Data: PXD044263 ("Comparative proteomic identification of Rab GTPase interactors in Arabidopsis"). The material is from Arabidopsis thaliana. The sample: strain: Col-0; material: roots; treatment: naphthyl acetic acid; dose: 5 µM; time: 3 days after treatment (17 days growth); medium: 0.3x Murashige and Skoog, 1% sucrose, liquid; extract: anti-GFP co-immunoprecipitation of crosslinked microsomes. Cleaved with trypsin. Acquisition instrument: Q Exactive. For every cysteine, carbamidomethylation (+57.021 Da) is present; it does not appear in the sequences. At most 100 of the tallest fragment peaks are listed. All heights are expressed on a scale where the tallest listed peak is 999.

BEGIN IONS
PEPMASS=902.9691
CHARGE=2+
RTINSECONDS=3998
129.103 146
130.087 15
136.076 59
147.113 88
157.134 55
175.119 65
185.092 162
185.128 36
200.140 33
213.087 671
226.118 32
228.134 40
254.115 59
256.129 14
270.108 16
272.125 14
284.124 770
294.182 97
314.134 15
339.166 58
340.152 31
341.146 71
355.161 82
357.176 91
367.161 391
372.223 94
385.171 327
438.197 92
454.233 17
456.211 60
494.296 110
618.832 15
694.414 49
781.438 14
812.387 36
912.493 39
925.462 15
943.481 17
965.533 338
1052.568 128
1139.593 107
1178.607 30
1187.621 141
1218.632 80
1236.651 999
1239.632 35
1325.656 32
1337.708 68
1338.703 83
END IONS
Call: IAPDATPSSPSSSLSLFK (0.99)
Modifications: none | Molecular formula: C80H129N19O28 | Mass error: -1.0 ppm | Explained intensity: 63% | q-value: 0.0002 | Measured neutral mass: 1803.924 Da | Order not fixed by the main ion series: I1-A2, P3-A5, P10-S11, S13-L14, S15-L16
Peak annotations: 129.103 y1-H2O, 130.087 y1-NH3, 147.113 y1, 157.134 a2, 185.128 b2, 254.115 int. PSS-H2O, 272.125 int. PSS, 284.124 int. APD, 294.182 y2, 355.161 int. APDA, 357.176 int. ATPS, 385.171 int. PDAT, 456.211 int. PSSPS, 494.296 y4, 618.832 y12(2+), 694.414 y6, 781.438 y7, 965.533 y9, 1052.568 y10, 1139.593 y11, 1218.632 y12-H2O, 1236.651 y12, 1337.708 y13, 1338.703 y13 isotope